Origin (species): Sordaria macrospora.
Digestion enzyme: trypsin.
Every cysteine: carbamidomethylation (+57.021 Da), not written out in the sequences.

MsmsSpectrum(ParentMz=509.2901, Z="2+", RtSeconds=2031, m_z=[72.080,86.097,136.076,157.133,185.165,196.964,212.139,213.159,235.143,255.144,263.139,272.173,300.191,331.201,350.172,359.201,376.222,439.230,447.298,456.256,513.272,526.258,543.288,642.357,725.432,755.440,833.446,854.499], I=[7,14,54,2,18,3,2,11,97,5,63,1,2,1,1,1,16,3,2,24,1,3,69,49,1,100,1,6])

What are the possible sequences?
YVLVSPSPR (prob. 99%)

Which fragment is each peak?
272.17: y2, 359.20: y3, 456.26: y4, 543.29: y5, 642.36: y6, 755.44: y7, 854.50: y8, 263.14: b2, 376.22: b3, 255.14: y2-NH3, 439.23: y4-NH3, 526.26: y5-NH3, 235.14: a2, 185.17: int VL-CO, 213.16: int VL, 300.19: int LVS, 72.08: immonium V, 86.10: immonium L/I, 136.08: immonium Y

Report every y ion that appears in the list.
y2, y3, y4, y5, y6, y7 and y8.

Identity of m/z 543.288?
The identity of the m/z 543.288 peak is y5: the last 5 residues (SPSPR), charge 1+.